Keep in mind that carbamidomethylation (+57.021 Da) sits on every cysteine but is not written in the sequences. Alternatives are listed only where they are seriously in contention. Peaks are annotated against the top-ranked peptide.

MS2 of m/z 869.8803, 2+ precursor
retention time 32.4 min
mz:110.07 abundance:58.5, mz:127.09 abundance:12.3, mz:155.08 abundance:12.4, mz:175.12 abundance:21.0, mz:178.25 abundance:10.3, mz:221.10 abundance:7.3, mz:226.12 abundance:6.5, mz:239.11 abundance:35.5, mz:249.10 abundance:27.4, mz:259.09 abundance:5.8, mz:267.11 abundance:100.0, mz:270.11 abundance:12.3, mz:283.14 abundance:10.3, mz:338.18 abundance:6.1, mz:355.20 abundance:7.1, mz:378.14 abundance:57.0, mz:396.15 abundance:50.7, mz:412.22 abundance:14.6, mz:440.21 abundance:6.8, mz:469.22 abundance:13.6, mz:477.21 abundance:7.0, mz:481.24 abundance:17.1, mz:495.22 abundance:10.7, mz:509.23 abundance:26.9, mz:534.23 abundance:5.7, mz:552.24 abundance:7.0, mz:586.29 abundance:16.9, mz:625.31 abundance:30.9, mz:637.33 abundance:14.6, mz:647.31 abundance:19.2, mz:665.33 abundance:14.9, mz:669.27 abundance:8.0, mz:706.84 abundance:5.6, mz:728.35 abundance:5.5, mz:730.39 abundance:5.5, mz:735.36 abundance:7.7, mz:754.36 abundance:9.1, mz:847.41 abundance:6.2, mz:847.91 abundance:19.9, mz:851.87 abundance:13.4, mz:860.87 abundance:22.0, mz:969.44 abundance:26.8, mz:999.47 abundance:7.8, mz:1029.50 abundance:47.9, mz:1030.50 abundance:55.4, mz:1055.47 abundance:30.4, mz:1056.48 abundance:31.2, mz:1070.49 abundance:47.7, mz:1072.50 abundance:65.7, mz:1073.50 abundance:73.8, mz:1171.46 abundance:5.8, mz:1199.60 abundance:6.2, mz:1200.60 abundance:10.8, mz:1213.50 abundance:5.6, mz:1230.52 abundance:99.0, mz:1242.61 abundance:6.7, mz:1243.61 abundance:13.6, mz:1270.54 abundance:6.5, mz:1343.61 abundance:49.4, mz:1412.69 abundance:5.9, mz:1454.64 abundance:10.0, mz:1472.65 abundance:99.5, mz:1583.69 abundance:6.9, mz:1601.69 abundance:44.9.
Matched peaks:
ion	m/z
y(1)	175.12
y(2)	338.18
y(3)	469.22
y(5)	625.31
y(6)	754.36
y(8)	969.44
y(9)	1070.49
y(10)	1230.52
y(11)	1343.61
y(12)	1472.65
y(13)	1601.69
b(2)	267.11
b(3)	396.15
b(4)	509.23
b(5)	669.27
b(10)	1171.46
b(11)	1270.54
y(10)-NH3	1213.50
y(12)-H2O	1454.64
y(13)-H2O	1583.69
b(2)-H2O	249.10
b(3)-H2O	378.14
a(2)	239.11
a(4)	481.24
precursor-H2O^2+	860.87
internal EE	259.09
imm H	110.07
First choice: HEEICTTNEGVMYR
Match confidence: 99%
Mods: only the fixed ones | Elemental formula: C71H111N21O26S2 | Intensity explained: 59% | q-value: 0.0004 | Protein: Fibronectin (FN1, P02751) | Residues: 466-479 | Precursor neutral mass: 1737.746 Da | Specificity: one end was not made by the enzyme | Stretches of unproven order: T7-N8

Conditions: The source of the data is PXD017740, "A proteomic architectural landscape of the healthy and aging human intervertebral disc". Sample origin: Homo sapiens. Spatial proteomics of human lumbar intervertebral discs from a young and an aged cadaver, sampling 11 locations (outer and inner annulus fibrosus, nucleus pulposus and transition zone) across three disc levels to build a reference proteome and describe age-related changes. Conditions of this sample: material: intervertebral disc; extract: 4M guanidine hydrochloride extract, tryptic peptides; fraction: high pH reversed-phase fraction 2. Peptides were produced with trypsin as the protease. Tandem mass spectra were obtained on Orbitrap Fusion Lumos by means of HCD fragmentation.